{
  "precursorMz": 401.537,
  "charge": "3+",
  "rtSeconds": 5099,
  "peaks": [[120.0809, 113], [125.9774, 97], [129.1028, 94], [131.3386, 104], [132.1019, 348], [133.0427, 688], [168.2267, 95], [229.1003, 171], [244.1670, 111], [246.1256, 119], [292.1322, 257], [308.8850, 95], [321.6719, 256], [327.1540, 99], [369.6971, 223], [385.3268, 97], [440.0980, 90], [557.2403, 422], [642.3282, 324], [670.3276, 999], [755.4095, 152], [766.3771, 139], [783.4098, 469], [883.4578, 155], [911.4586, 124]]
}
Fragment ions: 132.10 y1 +I, 292.13 y2 +C(+57.02), 557.24 b5, 670.33 b6 +L, 783.41 b7 +L, 911.46 b8 +Q, 327.15 b6-NH3++, 766.38 b7-NH3, 642.33 a6, 755.41 a7, 133.04 immonium C(cam)
Ranked matches:
1. DNRGNLLQC(+57.02)I (prob. 0.99)
Modifications: carbamidomethylation on C9
Monoisotopic mass: 1201.5874 Da
Matched intensity: 69%
Backbone bonds with an ion: 5 of 9
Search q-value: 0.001
Protein match: Fibronectin (FN1, P02751)
Position in protein: 250-259
Taxon: Homo sapiens
Observed mass: 1201.589 Da
Termini: one end was not made by the enzyme
Order not shown by the fragments: D1-N5

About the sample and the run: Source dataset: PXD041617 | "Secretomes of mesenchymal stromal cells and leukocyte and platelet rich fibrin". Material from Homo sapiens was analysed. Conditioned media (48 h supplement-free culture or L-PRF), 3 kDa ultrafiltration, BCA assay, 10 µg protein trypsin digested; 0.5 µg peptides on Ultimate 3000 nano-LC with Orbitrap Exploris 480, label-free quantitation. Experimental condition: material: L-PRF conditioned medium; extract: conditioned medium, 3 kDa ultrafiltration. Enzymatic digestion was performed using trypsin. Ion dissociation was performed by HCD.